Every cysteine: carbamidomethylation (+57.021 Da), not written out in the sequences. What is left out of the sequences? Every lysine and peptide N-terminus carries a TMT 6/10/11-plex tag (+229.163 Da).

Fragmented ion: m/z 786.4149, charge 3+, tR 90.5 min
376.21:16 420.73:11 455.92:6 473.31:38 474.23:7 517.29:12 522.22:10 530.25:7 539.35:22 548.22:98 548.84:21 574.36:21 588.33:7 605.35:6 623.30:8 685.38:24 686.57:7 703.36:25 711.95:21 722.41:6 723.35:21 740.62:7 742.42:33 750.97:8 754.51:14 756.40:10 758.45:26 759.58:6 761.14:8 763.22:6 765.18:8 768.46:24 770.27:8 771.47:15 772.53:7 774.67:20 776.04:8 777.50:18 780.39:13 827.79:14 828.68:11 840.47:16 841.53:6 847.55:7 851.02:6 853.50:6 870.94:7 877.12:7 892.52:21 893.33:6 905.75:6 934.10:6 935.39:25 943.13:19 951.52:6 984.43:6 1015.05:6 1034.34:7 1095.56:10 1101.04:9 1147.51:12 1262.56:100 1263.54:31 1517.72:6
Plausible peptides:
* VCAYPDVIDPSAHETPK [99%]
Modified residues: only the fixed ones
Mass error: +3.8 ppm
Cleavages seen: 11 of 16
Source protein: WD repeat-containing protein 47 (WDR47, O94967)
Location: 632-648
Species: Homo sapiens
Observed mass: 2356.223 Da
Stretches of unproven order: C2-Y4, P5-D6, P10-A12
Assignments: y1 (376.21) | y5 2+ (420.73) | y2 (473.31) | y2 13C (474.23) | y8-H2O 2+ (539.35) | y8 2+ (548.22) | y3 (574.36) | y4-H2O (685.38) | y4-H2O 13C (686.57) | y4 (703.36) | y11 2+ (711.95) | b4 (723.35) | parent-H2O 3+ (780.39) | b13 2+ (827.79) | y5 (840.47) | y5 13C (841.53) | b14 2+ (892.52) | b15-H2O 2+ (934.10) | b6 (935.39) | b15 2+ (943.13) | y16 2+ (1015.05) | b7 (1034.34) | y8 (1095.56) | b8 (1147.51) | b9 (1262.56) | b9 13C (1263.54) | b12 (1517.72)

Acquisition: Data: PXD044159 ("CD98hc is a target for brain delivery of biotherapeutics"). Sample source (organism): Homo sapiens. For digestion, trypsin was used. For these measurements the instrument was Orbitrap Fusion and fragmentation was done by CID. Fragment tolerance: 0.5 m/z.